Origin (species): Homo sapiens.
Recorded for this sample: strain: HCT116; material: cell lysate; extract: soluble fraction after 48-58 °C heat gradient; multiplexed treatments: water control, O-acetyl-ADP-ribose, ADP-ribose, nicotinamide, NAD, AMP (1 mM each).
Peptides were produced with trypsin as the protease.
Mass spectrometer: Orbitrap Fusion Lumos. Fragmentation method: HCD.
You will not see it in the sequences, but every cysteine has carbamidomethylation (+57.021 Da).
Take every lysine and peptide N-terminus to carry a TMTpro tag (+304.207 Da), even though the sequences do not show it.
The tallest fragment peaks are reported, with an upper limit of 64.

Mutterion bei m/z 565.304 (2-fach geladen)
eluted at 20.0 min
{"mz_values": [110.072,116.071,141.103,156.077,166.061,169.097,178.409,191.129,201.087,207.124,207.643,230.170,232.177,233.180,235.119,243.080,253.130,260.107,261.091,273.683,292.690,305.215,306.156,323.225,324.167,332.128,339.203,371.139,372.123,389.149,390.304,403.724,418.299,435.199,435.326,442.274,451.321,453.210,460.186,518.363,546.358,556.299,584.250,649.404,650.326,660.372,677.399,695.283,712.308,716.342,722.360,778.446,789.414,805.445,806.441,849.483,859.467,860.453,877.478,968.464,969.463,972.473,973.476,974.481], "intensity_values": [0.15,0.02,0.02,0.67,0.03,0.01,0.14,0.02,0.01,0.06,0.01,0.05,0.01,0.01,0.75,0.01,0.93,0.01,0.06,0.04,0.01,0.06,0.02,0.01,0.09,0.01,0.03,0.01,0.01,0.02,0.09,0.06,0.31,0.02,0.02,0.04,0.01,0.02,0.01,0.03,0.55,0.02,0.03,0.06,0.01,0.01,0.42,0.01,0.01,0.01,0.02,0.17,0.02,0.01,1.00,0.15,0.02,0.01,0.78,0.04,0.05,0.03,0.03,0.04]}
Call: LQMEAPH - 99%
Protein match: Eukaryotic initiation factor 4A-I (EIF4A1, P60842) | Location: 147-153 | Specificity: one end was not made by the enzyme | Residues whose order the peaks leave open: none
Peak annotations: y1 156.08, y2 253.13, y3 324.17, y4 453.21, y5 584.25, y6 712.31, b1 418.30, b2 546.36, b3 677.40, b4 806.44, b5 877.48, y2-H2O 235.12, y3-H2O 306.16, y4-H2O 435.20, y6-NH3 695.28, b3-NH3 660.37, b4-NH3 789.41, b5-H2O 859.47, b5-NH3 860.45, a1 390.30, a2 518.36, a3 649.40, a4 778.45, a5 849.48, prec-H2O++ 556.30, int(AP-CO) 141.10, int(AP) 169.10, int(EA) 201.09, int(ME-H2O) 243.08, int(QM) 260.11, int(ME) 261.09, int(MEA) 332.13, int(QME-H2O) 371.14, int(QME) 389.15, int(QMEA) 460.19, imm. H 110.07, intact tag 305.22